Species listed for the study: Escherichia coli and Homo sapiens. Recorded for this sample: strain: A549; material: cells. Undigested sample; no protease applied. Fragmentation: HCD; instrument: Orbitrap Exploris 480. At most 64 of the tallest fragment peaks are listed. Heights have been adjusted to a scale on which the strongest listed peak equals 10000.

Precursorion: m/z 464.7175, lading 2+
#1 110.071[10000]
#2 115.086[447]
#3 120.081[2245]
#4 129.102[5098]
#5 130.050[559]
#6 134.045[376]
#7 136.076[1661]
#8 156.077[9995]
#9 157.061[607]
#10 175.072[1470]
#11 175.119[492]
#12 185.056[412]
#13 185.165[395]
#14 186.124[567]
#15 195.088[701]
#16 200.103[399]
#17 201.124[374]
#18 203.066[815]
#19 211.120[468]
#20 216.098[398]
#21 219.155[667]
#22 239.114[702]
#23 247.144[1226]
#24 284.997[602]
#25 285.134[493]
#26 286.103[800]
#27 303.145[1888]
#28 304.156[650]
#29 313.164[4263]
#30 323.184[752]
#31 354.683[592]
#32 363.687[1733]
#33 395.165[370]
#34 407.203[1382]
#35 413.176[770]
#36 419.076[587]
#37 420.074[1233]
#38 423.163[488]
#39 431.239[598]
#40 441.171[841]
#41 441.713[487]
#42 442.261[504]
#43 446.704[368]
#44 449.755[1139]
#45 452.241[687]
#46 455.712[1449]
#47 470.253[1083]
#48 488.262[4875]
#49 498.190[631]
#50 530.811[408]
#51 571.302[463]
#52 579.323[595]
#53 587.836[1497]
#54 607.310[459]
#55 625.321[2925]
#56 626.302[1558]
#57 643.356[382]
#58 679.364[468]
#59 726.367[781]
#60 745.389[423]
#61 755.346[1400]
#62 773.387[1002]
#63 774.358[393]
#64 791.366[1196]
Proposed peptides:
  DSTHGKFH | 0.99
Modified residues: none | Chemical formula: C40H57N13O13 | Mass error: +0.6 ppm | Bond coverage: 7 of 7 | Measured neutral mass: 927.420 Da | Stretches of unproven order: none
Annotation: [(110.071, "H immonium"), (120.081, "F immonium"), (156.077, "y1"), (175.072, "a2"), (185.056, "b2-H2O"), (186.124, "int(GK)"), (195.088, "int(HG)"), (203.066, "b2"), (211.120, "int(TH-CO)"), (239.114, "int(TH)"), (285.134, "y2-H2O"), (286.103, "b3-H2O"), (303.145, "y2"), (313.164, "y5²⁺"), (323.184, "int(HGK)"), (354.683, "y6-H2O²⁺"), (363.687, "y6²⁺"), (407.203, "y7²⁺"), (413.176, "a4"), (423.163, "b4-H2O"), (431.239, "y3"), (441.171, "b4"), (455.712, "precursor-H2O²⁺"), (470.253, "y4-H2O"), (488.262, "y4"), (498.190, "b5"), (625.321, "y5"), (726.367, "y6"), (755.346, "b7-H2O")]